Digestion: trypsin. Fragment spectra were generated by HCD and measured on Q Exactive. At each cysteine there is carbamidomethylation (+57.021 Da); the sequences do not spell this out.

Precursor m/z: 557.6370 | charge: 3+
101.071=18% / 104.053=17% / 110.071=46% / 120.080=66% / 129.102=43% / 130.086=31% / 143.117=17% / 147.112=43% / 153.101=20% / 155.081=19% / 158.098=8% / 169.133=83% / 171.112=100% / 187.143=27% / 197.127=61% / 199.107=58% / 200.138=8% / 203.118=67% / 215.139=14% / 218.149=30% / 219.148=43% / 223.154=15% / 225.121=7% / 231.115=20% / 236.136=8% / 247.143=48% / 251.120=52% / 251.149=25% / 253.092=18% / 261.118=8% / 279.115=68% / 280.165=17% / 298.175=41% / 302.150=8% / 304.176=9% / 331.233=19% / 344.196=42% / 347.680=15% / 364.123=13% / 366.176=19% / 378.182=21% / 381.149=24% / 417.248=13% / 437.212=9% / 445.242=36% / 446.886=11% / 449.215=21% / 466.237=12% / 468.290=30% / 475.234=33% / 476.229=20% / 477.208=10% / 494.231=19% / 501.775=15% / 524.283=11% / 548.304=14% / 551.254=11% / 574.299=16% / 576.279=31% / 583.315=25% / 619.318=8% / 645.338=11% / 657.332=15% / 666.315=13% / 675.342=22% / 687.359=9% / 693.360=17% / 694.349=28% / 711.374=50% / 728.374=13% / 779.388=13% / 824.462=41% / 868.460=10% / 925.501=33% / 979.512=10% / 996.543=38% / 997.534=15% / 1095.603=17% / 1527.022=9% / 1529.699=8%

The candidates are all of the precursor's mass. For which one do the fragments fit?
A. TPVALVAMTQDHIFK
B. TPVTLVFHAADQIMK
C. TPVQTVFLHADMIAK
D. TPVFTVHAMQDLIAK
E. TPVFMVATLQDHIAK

Option E: TPVFMVATLQDHIAK.

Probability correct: 99%
Peak labels: 147.112 [y1 +K] | 218.149 [y2 +A] | 331.233 [y3 +I] | 468.290 [y4 +H] | 583.315 [y5 +D] | 711.374 [y6 +Q] | 824.462 [y7 +L] | 925.501 [y8 +T] | 996.543 [y9 +A] | 1095.603 [y10 +V] | 548.304 [y10(2+)] | 687.359 [y12(2+) +FM] | 199.107 [b2 +TP] | 298.175 [b3 +V] | 445.242 [b4 +F] | 576.279 [b5 +M] | 675.342 [b6 +V] | 129.102 [y1-H2O] | 130.086 [y1-NH3] | 200.138 [y2-H2O] | 693.360 [y6-H2O] | 694.349 [y6-NH3] | 347.680 [y6-NH3(2+)] | 979.512 [y9-NH3] | 280.165 [b3-H2O] | 657.332 [b6-H2O] | 728.374 [b7-H2O] | 171.112 [a2] | 417.248 [a4] | 169.133 [internal-PV-CO] | 187.143 [internal-TL-CO] | 197.127 [internal-PV] | 203.118 [internal-MV-CO] | 215.139 [internal-TL] | 219.148 [internal-VF-CO] | 223.154 [internal-HI-CO] | 231.115 [internal-MV] | 247.143 [internal-VF] | 251.120 [internal-FM-CO] | 251.149 [internal-HI] | 253.092 [internal-DH] | 279.115 [internal-FM] | 302.150 [internal-MVA] | 344.196 [internal-PVF] | 366.176 [internal-DHI] | 378.182 [internal-VFM] | 381.149 [internal-QDH] | 437.212 [internal-DHIA] | 475.234 [internal-PVFM] | 494.231 [internal-LQDH] | 574.299 [internal-PVFMV] | 645.338 [internal-PVFMVA] | 101.071 [imm Q] | 104.053 [imm M] | 110.071 [imm H] | 120.080 [imm F]